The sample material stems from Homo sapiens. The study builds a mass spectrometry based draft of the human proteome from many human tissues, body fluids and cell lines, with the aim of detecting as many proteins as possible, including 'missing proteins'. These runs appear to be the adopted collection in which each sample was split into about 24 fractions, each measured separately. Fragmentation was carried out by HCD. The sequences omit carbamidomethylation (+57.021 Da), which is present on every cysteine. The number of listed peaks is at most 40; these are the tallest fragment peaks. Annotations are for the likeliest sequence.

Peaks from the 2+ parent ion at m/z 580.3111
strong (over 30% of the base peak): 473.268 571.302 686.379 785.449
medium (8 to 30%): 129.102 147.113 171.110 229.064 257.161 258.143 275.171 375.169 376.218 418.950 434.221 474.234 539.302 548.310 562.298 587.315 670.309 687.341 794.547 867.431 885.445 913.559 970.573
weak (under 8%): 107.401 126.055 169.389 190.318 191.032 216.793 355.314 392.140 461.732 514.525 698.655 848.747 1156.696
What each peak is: y1 (147.113); y2 (275.171); y3 (376.218); y4 (473.268); y5 (587.315); y6 (686.379); y7 (785.449); y8 (913.559); y9 (970.573); b3 (375.169); b4 (474.234); b6 (687.341); b8 (885.445); y1-H2O (129.102); y2-H2O (257.161); y2-NH3 (258.143); b2-H2O (229.064); b8-H2O (867.431); b8-H2O^2+ (434.221); p-CH4SO^2+ (548.310); p-H2O^2+ (571.302)
Top hit: [Acetyl]-M[Oxidation]GKVVNPTQK
Assignment confidence: 0.99
Chemical formula: C49H86N14O16S; Calculated mass: 1158.6067 Da; Explained intensity: 75%; Cleavages seen: 9 of 9; Source protein: Alpha-1-antitrypsin (SERPINA1, P01009); Position in protein: 409-418; Protein's organism: Homo sapiens; Order not shown by the fragments: none